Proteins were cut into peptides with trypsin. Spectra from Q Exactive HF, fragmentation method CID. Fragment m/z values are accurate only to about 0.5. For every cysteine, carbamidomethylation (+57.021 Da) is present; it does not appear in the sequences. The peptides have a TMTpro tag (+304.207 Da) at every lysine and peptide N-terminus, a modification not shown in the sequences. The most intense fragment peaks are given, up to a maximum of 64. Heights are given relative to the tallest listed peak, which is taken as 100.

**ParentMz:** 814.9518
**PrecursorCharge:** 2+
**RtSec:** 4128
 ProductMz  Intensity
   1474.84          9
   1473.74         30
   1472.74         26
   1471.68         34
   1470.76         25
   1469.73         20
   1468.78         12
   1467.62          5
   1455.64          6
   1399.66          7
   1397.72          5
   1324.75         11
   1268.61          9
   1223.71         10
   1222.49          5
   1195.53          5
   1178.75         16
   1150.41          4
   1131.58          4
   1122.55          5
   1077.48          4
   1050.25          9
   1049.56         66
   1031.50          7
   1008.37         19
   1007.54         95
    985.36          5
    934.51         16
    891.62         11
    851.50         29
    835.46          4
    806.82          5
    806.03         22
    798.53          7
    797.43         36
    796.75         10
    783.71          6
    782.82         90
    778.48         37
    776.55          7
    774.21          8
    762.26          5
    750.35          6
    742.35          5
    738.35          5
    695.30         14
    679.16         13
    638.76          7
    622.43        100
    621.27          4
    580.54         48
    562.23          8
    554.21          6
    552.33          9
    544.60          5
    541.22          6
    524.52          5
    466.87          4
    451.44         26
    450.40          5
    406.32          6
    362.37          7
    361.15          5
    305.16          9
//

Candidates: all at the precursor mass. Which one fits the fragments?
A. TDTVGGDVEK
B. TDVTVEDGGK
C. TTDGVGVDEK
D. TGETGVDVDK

Answer C: TTDGVGVDEK.

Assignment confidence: very high
Interpreted peaks:
  451.44 y1
  580.54 y2
  695.30 y3
  851.50 y5
  1007.54 y7
  1122.55 y8
  1223.71 y9
  406.32 b1
  622.43 b3
  679.16 b4
  778.48 b5
  835.46 b6
  934.51 b7
  1049.56 b8
  1178.75 b9
  776.55 y4-H2O
  1031.50 b8-H2O
  562.23 y8^2+ or y2-H2O
  806.03 precursor-H2O^2+
  1008.37 y7 isotope